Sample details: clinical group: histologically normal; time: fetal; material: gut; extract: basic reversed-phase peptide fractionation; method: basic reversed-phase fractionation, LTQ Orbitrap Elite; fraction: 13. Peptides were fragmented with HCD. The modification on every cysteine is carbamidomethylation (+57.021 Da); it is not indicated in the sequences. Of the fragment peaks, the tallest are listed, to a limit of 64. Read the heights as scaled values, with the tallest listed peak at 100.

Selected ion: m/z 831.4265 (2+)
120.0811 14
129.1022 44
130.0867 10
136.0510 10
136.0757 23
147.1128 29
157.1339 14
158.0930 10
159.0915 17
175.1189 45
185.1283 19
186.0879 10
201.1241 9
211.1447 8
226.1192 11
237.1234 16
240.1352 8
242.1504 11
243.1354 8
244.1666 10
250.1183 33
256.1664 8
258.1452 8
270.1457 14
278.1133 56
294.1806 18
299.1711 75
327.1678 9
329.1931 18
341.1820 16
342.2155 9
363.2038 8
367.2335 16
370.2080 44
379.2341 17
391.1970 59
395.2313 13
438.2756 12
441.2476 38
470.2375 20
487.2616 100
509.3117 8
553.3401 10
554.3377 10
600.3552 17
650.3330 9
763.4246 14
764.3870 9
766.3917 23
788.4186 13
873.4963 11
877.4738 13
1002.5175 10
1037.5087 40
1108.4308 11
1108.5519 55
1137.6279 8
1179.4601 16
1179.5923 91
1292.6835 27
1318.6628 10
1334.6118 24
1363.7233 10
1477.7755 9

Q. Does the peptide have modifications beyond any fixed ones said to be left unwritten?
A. Modifications to report: none.

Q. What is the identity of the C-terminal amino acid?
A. R (arginine).

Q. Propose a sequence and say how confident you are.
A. ALNALAACNYLPQSR
How sure: confident

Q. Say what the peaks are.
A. {"175.1189": "y1", "487.2616": "y4", "185.1283": "b2", "299.1711": "b3", "370.2080": "b4", "158.0930": "y1-NH3", "470.2375": "y4-NH3", "157.1339": "a2", "342.2155": "a4", "256.1664": "int ALA", "391.1970": "int NYL", "136.0757": "immonium Y"}

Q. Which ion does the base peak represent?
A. m/z 487.2616 corresponds to y4, i.e. the last 4 residues (PQSR), charge 1+.

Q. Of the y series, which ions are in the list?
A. y1 and y4.

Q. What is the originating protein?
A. Transformation/transcription domain-associated protein (TRRAP, Q9Y4A5), residues 1369 to 1383.

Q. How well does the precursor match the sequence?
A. A theoretical m/z of 831.4250 puts the error at +1.8 ppm.